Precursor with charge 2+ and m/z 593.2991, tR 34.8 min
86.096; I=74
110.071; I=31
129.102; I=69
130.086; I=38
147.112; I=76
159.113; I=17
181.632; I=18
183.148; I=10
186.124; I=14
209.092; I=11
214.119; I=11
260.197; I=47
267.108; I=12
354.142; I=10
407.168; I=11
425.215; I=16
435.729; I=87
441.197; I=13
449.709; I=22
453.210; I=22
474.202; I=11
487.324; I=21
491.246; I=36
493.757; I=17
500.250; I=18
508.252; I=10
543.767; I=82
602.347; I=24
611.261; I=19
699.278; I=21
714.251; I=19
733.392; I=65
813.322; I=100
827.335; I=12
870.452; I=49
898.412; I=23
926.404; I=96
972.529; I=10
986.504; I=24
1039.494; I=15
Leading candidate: VSEHMDNIIK
Match probability: 0.99
Formula: C50H84N14O17S | Mass error: -1.9 ppm | Matched intensity: 84% | Bond coverage: 9 of 9
Fragment assignments: 86.096 immonium L/I; 110.071 immonium H; 129.102 y(1)-H2O; 130.086 y(1)-NH3; 147.112 y(1); 159.113 a(2); 260.197 y(2); 267.108 int(EH); 354.142 int(SEH); 407.168 b(7)^2+; 425.215 a(4); 435.729 y(7)^2+; 453.210 b(4); 474.202 int(MDNI); 487.324 y(4); 491.246 y(8)-H2O^2+; 500.250 y(8)^2+; 543.767 y(9)^2+; 602.347 y(5); 699.278 b(6); 733.392 y(6); 813.322 b(7); 870.452 y(7); 898.412 a(8); 926.404 b(8); 1039.494 b(9)

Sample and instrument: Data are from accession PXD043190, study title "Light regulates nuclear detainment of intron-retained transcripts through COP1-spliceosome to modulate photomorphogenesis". The sample derives from Arabidopsis thaliana. Sample details: genotype: DCS2 overexpression (YFP tag); treatment: immunoprecipitation bait DCS2 (YFP tag). Protease for the digest: trypsin. The peptide ions were fragmented by HCD; the mass spectrometer was Orbitrap Fusion.